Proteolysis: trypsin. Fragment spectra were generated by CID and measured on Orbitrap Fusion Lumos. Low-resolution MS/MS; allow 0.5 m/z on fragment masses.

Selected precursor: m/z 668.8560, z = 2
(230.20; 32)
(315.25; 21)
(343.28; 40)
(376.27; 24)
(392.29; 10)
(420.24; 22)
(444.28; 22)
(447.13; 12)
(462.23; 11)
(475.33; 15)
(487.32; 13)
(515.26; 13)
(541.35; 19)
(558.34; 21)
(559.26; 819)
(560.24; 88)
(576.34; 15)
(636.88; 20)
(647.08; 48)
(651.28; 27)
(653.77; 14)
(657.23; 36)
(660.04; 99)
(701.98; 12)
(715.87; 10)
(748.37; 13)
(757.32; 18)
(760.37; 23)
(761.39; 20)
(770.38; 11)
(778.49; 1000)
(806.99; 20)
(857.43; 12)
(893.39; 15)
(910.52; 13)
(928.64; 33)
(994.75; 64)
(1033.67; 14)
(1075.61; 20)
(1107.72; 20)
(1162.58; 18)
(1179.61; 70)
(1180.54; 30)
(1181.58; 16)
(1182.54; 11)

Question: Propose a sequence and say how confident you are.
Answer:
- [TMT6plex]-LTDPNSAFSR (99%)

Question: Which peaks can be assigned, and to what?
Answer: 778.49 -> y7, 559.26 -> b3, 660.04 -> p-H2O 2+, 560.24 -> b3 iso1, 994.75 -> y9, 343.28 -> b1, 928.64 -> b7, 760.37 -> y7-H2O, 444.28 -> b2, 315.25 -> a1, 1075.61 -> b8

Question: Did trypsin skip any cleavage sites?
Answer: Count: 0.

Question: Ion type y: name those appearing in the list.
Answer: y7 and y9.

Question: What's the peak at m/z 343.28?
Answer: m/z 343.28 is assigned as b1, that is, the first residue (L), charge 1+.

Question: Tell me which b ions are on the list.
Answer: b1, b2, b3, b7 and b8.